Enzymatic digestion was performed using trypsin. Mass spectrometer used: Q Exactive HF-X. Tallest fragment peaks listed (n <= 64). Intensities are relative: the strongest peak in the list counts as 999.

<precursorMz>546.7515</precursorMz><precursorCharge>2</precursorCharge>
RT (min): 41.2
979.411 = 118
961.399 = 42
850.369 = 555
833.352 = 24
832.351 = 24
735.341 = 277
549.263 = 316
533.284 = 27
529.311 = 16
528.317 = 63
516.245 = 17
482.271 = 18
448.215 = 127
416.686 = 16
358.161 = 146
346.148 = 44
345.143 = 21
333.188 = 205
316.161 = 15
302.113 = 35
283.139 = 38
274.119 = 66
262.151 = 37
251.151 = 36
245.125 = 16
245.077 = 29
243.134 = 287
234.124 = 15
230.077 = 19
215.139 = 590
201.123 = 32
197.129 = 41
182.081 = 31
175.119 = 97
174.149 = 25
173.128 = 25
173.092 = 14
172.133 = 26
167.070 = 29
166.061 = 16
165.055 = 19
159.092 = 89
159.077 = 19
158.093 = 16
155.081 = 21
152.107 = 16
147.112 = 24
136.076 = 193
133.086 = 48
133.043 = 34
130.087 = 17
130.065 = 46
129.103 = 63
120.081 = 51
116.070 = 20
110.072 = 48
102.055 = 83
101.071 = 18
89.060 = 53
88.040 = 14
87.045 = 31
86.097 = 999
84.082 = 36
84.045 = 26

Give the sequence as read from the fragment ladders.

Given a precursor m/z of 546.7515 and a charge of 2+, the neutral mass equals 1091.488 Da.

y series, read from the C-terminus, beginning at water plus a proton (19.018):
y1 175.119: +156.101 = R
y2 262.151: +87.032 = S
y3 333.188: +71.037 = A
y4 448.215: +115.027 = D
y5 549.263: +101.048 = T
y6 735.341: +186.078 = W
y7 850.369: +115.028 = a gap consistent with D
y8 979.411: +129.042 = E
What remains between the final y ion and the whole peptide (MH+)? 113.08 = L/I

We read the b series from the N-terminus, starting from a proton (1.007):
b2 243.134: +242.127 = a gap consistent with E + L/I, or K + N
b3 358.161: +115.027 = a gap consistent with D

Putting the steps together: LE(115.027 Da)WTDASR. This is not a full sequence. Leu and Ile weigh the same, so both are written L.

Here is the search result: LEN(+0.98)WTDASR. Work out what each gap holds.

115.027: N(+0.98), 115.027 by calculation
The whole peptide comes to 1091.488 Da, against 1091.488 measured.

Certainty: 99%
Fragment assignments: y1 +R at 175.119; y2 +S at 262.151; y3 +A at 333.188; y4 +D at 448.215; y5 +T at 549.263; y6 +W at 735.341; y7 +N(+0.98) at 850.369; y8 +E at 979.411; b2 +LE at 243.134; b3 +N(+0.98) at 358.161; y1-NH3 at 158.093; y2-NH3 at 245.125; y3-NH3 at 316.161; y7-H2O at 832.351; y7-H2O^2 at 416.686; y8-H2O at 961.399; a2 at 215.139; AS internal at 159.077; EN(+0.98) internal at 245.077; N(+0.98)W-CO internal at 274.119; N(+0.98)W internal at 302.113; immonium E-H2O at 84.045; immonium L/I at 86.097; immonium D at 88.040; immonium E at 102.055; immonium W at 159.092; y7-H2O M+1 at 833.352